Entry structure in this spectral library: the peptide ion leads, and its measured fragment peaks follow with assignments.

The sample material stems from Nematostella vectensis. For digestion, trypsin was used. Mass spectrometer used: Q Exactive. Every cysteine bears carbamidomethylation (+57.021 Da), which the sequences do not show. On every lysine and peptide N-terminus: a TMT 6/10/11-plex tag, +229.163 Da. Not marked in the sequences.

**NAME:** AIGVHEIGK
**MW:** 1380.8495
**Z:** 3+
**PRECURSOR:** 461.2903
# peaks
102.055(241) (immonium E)
110.071(10000) (immonium H)
136.075(560)
158.092(241)
175.118(978)
176.159(221)
197.128(270)
215.138(178)
230.169(1704) (tag ion)
239.113(234) (internal HE-CO)
249.097(255) (internal HE-H2O)
267.108(481) (internal HE)
273.211(222) (a1)
301.206(651) (b1)
321.154(258)
343.253(165)
376.274(575) (y1)
414.290(588) (b2)
433.241(197)
433.295(2954) (y2)
471.311(2957) (b3)
485.326(695)
542.384(1465) (a4)
546.379(2369) (y3)
551.326(178)
569.376(171)
570.379(4792) (b4)
579.322(208)
584.394(619)
657.410(358) (y4-H2O)
663.448(163)
675.421(1412) (y4)
679.442(486) (a5)
707.437(1864) (b5)
763.442(350)
764.437(1061)
776.459(166)
808.485(195) (a6)
812.480(412) (y5)
836.479(905) (b6)
$$$$
Estimated confidence: secure

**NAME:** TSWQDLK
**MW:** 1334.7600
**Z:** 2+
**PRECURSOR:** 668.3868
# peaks
100.103(362)
158.135(578)
159.091(348) (immonium W)
176.159(2839)
188.159(1320)
230.169(10000) (tag ion)
248.180(331)
274.117(284) (internal SW)
287.190(900)
303.221(1666) (a1)
331.216(3223) (b1)
376.274(4077) (y1)
390.253(779) (a2)
400.238(551) (b2-H2O)
418.248(2656) (b2)
489.358(8760) (y2)
576.332(1337) (a3)
586.317(390) (b3-H2O)
604.328(1440) (b3)
604.385(2322) (y3)
621.354(366)
646.371(938)
704.389(601) (a4)
715.416(456) (y4-NH3)
732.384(1356) (b4)
732.443(1761) (y4)
775.426(350)
847.410(7417) (b5)
918.520(1398) (y5)
960.494(1187) (b6)
978.506(667)
1005.552(2294) (y6)
1021.506(377)
1106.599(1611)
1142.605(378)
1159.626(279)
1160.617(1593)
1177.637(3093)
1178.635(9585)
1317.750(1753)
$$$$
Estimated confidence: secure

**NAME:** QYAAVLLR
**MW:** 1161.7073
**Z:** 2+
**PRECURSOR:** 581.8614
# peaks
102.055(383)
110.071(3057)
112.087(691) (immonium R-NH3)
115.086(423)
116.070(693)
120.081(530)
136.075(917) (immonium Y)
156.113(782)
158.092(1299) (y1-NH3)
175.118(8730) (y1)
176.159(1183)
188.159(895)
199.179(597) (internal LL-CO)
227.175(503) (internal LL)
230.169(6157) (tag ion)
248.180(972)
271.175(1547) (y2-NH3)
288.201(567) (y2)
330.232(1316) (a1)
332.185(453)
358.227(2468) (b1)
376.274(1388)
384.258(488) (y3-NH3)
454.260(398)
489.356(627)
521.290(1172) (b2)
566.323(391)
571.390(505) (y5)
591.318(482)
592.326(2122) (b3)
642.427(883) (y6)
663.364(6230) (b4)
734.437(594)
805.489(2791) (y7)
875.515(2720) (b6)
916.520(385)
933.547(1273)
987.561(556)
1004.585(3721)
1005.582(10000)
$$$$
Estimated confidence: secure

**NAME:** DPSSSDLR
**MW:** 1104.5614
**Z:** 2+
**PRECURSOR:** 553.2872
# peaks
112.087(215) (immonium R-NH3)
115.087(145)
116.070(231)
156.113(431)
158.092(600) (y1-NH3)
175.118(2407) (y1)
176.159(390)
185.091(126) (internal PS)
188.159(297)
230.169(1465) (tag ion)
247.196(116)
253.165(153)
271.175(676) (y2-NH3)
273.211(912)
288.202(10000) (y2)
299.655(158)
345.196(4199) (b1)
456.172(116)
473.326(171)
474.181(325) (internal PSSSD)
484.305(150)
511.271(134) (b3-H2O)
520.828(706)
521.329(1575)
529.281(281) (b3)
544.282(208) (parent-H2O^2)
598.301(167) (b4-H2O)
616.312(262) (b4)
664.325(117) (y6)
675.348(155) (a5)
685.333(131) (b5-H2O)
703.343(295) (b5)
743.365(301) (y7-H2O)
746.386(457)
761.376(3862) (y7)
800.362(367) (b6-H2O)
818.370(4890) (b6)
883.521(240)
931.462(170) (b7)
948.435(832)
$$$$
Estimated confidence: secure

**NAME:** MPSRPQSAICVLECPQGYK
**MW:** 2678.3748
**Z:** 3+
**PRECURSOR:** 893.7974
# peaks
133.043(1735) (immonium C(cam))
140.047(1416)
176.159(1821)
226.118(1593) (internal PQ)
230.169(9082) (tag ion)
333.214(1740) (a1)
361.209(2935) (b1)
376.274(3623) (y1)
416.248(1115)
432.255(2971)
539.337(1335) (y2)
596.358(4551) (y3)
707.391(1036) (y4-NH3)
724.416(1155) (y4)
821.468(9014) (y5)
981.503(3013) (y6)
1084.575(1097) (b8)
1110.540(1381) (y7)
1197.656(1201) (b9)
1223.625(1083) (y8)
1261.129(1067)
1266.674(1240)
1329.689(1478) (a10)
1355.565(1378)
1357.687(4983) (b10)
1371.574(1034)
1428.760(2272) (a11)
1456.755(3943) (b11)
1569.838(3528) (b12)
1628.686(1180)
1670.883(1069) (a13)
1698.879(4634) (b13)
1722.949(1498)
1767.900(1174)
1786.806(10000)
1786.953(1021)
1830.915(1744) (a14)
1858.908(1170) (b14)
2319.169(1298) (y18)
2522.245(2815)
$$$$
Estimated confidence: secure